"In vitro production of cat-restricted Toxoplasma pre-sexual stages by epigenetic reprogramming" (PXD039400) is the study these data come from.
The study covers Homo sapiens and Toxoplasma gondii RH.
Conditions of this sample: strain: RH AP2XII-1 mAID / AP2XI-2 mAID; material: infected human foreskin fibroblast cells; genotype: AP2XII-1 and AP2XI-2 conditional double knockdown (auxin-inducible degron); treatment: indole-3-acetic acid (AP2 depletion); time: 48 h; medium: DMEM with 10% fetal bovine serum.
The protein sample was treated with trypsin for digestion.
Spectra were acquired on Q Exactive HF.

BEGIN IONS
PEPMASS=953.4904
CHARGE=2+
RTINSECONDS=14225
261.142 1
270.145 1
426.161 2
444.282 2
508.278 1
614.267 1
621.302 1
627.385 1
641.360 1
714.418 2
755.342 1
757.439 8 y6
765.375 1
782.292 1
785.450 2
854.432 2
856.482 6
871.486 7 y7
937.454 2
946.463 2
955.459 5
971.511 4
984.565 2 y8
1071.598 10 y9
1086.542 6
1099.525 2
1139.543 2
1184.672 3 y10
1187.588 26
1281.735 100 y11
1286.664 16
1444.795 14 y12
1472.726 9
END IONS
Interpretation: SSESAYPLSLNPWVLSR
ID confidence: strong, 90%
PTMs: none
Precursor error: +1.6 ppm
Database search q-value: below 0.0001
Species: Toxoplasma gondii
Observed mass: 1904.966 Da